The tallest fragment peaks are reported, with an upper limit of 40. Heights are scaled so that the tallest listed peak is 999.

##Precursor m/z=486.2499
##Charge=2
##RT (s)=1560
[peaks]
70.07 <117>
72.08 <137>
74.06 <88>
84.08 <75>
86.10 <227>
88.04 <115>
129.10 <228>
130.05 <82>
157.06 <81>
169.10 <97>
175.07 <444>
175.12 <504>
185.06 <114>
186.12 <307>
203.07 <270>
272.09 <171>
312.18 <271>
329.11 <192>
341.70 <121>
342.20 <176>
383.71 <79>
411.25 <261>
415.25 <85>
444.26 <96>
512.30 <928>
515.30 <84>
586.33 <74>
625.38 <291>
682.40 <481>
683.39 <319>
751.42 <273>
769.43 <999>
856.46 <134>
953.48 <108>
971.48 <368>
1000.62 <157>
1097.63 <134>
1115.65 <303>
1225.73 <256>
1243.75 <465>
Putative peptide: DSSGLTVHR
Estimated confidence: 0.99
Other contenders: none close
Modified residues: none
Molecular formula: C39H66N14O15
Monoisotopic mass: 970.4832 Da
Backbone bonds with an ion: 8 of 8
Protein match: Zinc finger protein 267 (ZNF267, Q14586)
Position in protein: 587-595
Order not fixed by the main ion series: none
Ion assignments:
ion	m/z
y1+ +R	175.12
y2+ +H	312.18
y3+ +V	411.25
y4+ +T	512.30
y5+ +L	625.38
y6+ +G	682.40
y6++	341.70
y7+ +S	769.43
y8+ +S	856.46
b2+ +DS	203.07
y7-H2O+	751.42
b2-H2O+	185.06
b3-H2O+	272.09
b4-H2O+	329.11
a1+	88.04
a2+	175.07
Imm-V	72.08
Imm-T	74.06
Imm-L/I	86.10

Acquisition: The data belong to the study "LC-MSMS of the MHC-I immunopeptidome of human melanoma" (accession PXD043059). The sample material stems from Homo sapiens. Recorded for this sample: extract: MHC class I immunoprecipitated peptides. Note that the peptides were measured with no protease digestion. Instrument of acquisition: orbitrap.